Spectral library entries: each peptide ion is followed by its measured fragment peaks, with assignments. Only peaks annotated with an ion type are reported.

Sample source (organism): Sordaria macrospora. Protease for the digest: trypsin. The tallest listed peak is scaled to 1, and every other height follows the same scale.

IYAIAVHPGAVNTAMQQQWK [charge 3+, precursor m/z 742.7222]
#1 157.134(0.03) AI-CO internal
#2 159.093(0.02) W immonium
#3 185.129(0.05) AI internal
#4 209.138(0.02) VH-CO internal
#5 226.119(0.02) PGA internal
#6 237.136(0.03) VH internal
#7 249.160(1.00) a2
#8 256.166(0.09) AIA internal
#9 257.125(0.05) QQ internal
#10 277.155(0.51) b2
#11 308.172(0.13) AVH internal
#12 325.187(0.02) PGAV internal
#13 333.191(0.17) y2
#14 348.192(0.31) b3
#15 419.229(0.03) YAIA internal
#16 421.255(0.03) IAVH internal
#17 443.241(0.02) y3-H2O
#18 444.223(0.05) y3-NH3
#19 461.251(0.03) y3
#20 572.285(0.04) y4-NH3
#21 589.309(0.07) y4
#22 700.333(0.03) y5-NH3
#23 717.375(0.11) y5
#24 768.435(0.02) b7
#25 789.887(0.04) y14-NH3²⁺
#26 848.416(0.16) y6
#27 919.449(0.13) y7
#28 1020.495(0.04) y8
#29 1134.541(0.04) y9
#30 1206.652(0.03) b12
#31 1233.608(0.04) y10
#32 1361.663(0.09) y12
#33 1440.697(0.03) y13-H2O
#34 1441.676(0.15) y13-NH3
#35 1458.714(0.69) y13
Confidence: 0.99

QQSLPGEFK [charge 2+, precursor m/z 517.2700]
#1 84.045(0.10) E-H2O immonium
#2 84.081(0.07) K-NH3 immonium
#3 86.097(0.23) L/I immonium
#4 101.071(0.08) a1
#5 102.055(0.02) E immonium
#6 120.081(0.11) F immonium
#7 129.102(0.15) y1-H2O
#8 130.086(0.07) y1-NH3
#9 147.113(0.13) y1
#10 155.081(0.03) PG internal
#11 239.114(0.10) b2-H2O
#12 240.098(0.21) b2-NH3
#13 276.170(0.04) y2-H2O
#14 284.124(0.18) PGE internal
#15 289.154(0.02) y5²⁺
#16 294.181(0.32) y2
#17 326.145(0.05) b3-H2O
#18 327.130(0.31) b3-NH3
#19 405.212(0.03) y3-H2O
#20 423.220(0.03) y3
#21 431.193(0.13) PGEF internal
#22 439.229(0.12) b4-H2O
#23 480.245(0.09) y4
#24 508.263(0.19) parent-H2O²⁺
#25 559.287(0.08) y5-H2O
#26 577.298(1.00) y5
#27 593.302(0.03) b6-H2O
#28 690.380(0.06) y6
#29 722.343(0.19) b7-H2O
#30 777.415(0.21) y7
#31 869.408(0.04) b8-H2O
#32 888.444(0.01) y8-NH3
Confidence: 0.99

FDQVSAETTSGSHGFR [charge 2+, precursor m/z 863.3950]
#1 175.119(0.02) y1
#2 200.139(0.05) QV-CO internal
#3 228.134(0.03) QV internal
#4 235.108(0.04) a2
#5 244.092(0.07) DQ internal
#6 263.102(0.10) b2
#7 315.166(0.01) QVS internal
#8 343.161(0.04) DQV internal
#9 363.168(0.02) a3
#10 373.152(0.02) b3-H2O
#11 374.138(0.02) b3-NH3
#12 379.208(0.07) y3
#13 391.160(0.41) b3
#14 462.236(0.06) a4
#15 490.229(0.07) b4
#16 516.266(0.06) y4
#17 559.252(0.02) b5-H2O
#18 577.262(0.02) b5
#19 603.302(0.03) y5
#20 618.779(0.04) y12²⁺
#21 630.287(0.02) b6-H2O
#22 648.302(0.02) b6
#23 660.319(0.09) y6
#24 668.317(0.03) y13²⁺
#25 747.353(0.14) y7
#26 777.340(0.01) b7
#27 789.860(0.02) y15²⁺
#28 848.399(0.17) y8
#29 854.393(0.02) parent-H2O²⁺
#30 931.440(0.02) y9-H2O
#31 949.447(0.38) y9
#32 1060.486(0.04) y10-H2O
#33 1061.458(0.01) y10-NH3
#34 1078.490(0.38) y10
#35 1131.518(0.04) y11-H2O
#36 1149.526(0.34) y11
#37 1218.545(0.09) y12-H2O
#38 1236.561(1.00) y12
#39 1317.619(0.02) y13-H2O
#40 1335.626(0.22) y13
#41 1445.663(0.12) y14-H2O
#42 1463.681(0.01) y14
Confidence: 0.99

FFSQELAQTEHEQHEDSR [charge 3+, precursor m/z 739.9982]
#1 175.119(0.04) y1
#2 198.088(0.03) SQ-H2O internal
#3 200.104(0.03) AQ internal
#4 216.098(0.17) SQ internal
#5 235.108(0.04) FS internal
#6 262.151(0.74) y2
#7 267.150(1.00) a2
#8 295.144(0.30) b2
#9 345.141(0.19) SQE internal
#10 371.193(0.03) QEL internal
#11 377.179(0.09) y3
#12 382.176(0.07) b3
#13 458.227(0.06) SQEL internal
#14 492.213(0.06) FSQE internal
#15 506.222(0.08) y4
#16 519.222(0.06) y8²⁺
#17 634.269(0.08) y10²⁺
#18 639.275(0.04) b5
#19 643.281(0.17) y5
#20 689.293(0.07) y11-H2O²⁺
#21 689.784(0.08) y11-NH3²⁺
#22 698.297(0.06) y11²⁺
#23 733.819(0.30) y12²⁺
#24 753.325(0.03) y6-H2O
#25 754.313(0.03) y6-NH3
#26 771.339(0.18) y6
#27 781.350(0.04) y13-H2O²⁺
#28 790.360(0.31) y13²⁺
#29 845.875(0.08) y14-H2O²⁺
#30 846.362(0.03) y14-NH3²⁺
#31 854.882(0.24) y14²⁺
#32 900.382(0.23) y7
#33 910.395(0.12) y15-NH3²⁺
#34 962.428(0.63) y16²⁺
#35 1035.965(0.06) y17²⁺
#36 1037.437(0.34) y8
#37 1166.483(0.15) y9
#38 1267.528(0.29) y10
#39 1378.567(0.05) y11-NH3
#40 1395.594(0.13) y11
#41 1466.635(0.18) y12
#42 1579.703(0.04) y13
Confidence: 0.99

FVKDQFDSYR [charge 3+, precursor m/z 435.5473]
#1 120.081(1.00) F immonium
#2 136.075(0.13) Y immonium
#3 158.092(0.03) y1-NH3
#4 175.119(0.12) y1
#5 219.149(0.25) a2
#6 223.109(0.03) SY-CO internal
#7 228.171(0.03) VK internal
#8 244.093(0.03) DQ internal
#9 244.129(0.03) KD internal
#10 247.144(0.05) b2
#11 251.103(0.01) SY internal
#12 321.155(0.03) y2-NH3
#13 338.180(0.06) y2
#14 372.189(0.02) KDQ internal
#15 425.214(0.35) y3
#16 472.254(0.01) b4-H2O
#17 490.266(0.01) b4
#18 520.745(0.01) y8-H2O²⁺
#19 521.239(0.03) y8-NH3²⁺
#20 522.232(0.03) y4-H2O
#21 529.749(0.14) y8²⁺
#22 540.241(0.42) y4
#23 579.282(0.05) y9²⁺
#24 618.324(0.06) b5
#25 687.309(0.10) y5
#26 798.340(0.08) y6-NH3
#27 815.364(0.10) y6
#28 913.376(0.04) y7-NH3
#29 930.396(0.29) y7
Confidence: 0.99

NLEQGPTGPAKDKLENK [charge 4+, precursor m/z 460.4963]
#1 129.102(0.50) y1-H2O
#2 130.086(0.10) y1-NH3
#3 141.102(0.12) PA-CO internal
#4 147.112(0.10) y1
#5 155.081(0.10) GP internal
#6 169.097(0.06) PA internal
#7 200.139(1.00) a2
#8 211.108(0.13) b2-NH3
#9 228.134(0.28) b2
#10 238.118(0.06) GPT-H2O internal
#11 240.097(0.21) EQ-H2O internal
#12 244.129(0.10) y2-NH3
#13 256.130(0.05) GPT internal
#14 258.108(0.05) EQ internal
#15 261.156(0.33) y2
#16 357.177(0.09) b3
#17 372.188(0.06) y3-H2O
#18 390.197(0.06) y3
#19 503.283(0.13) y4
#20 631.378(0.13) y5
#21 640.846(0.04) y12-NH3²⁺
#22 729.374(0.05) y6-NH3
#23 746.403(0.15) y6
#24 874.493(0.12) y7
#25 945.535(0.09) y8
#26 1042.583(0.39) y9
#27 1081.593(0.09) y10-H2O
#28 1099.613(0.79) y10
#29 1182.652(0.09) y11-H2O
#30 1200.661(0.31) y11
#31 1297.707(0.38) y12
#32 1336.715(0.21) y13-H2O
#33 1354.729(0.67) y13
#34 1465.764(0.50) y14-NH3
Confidence: 0.99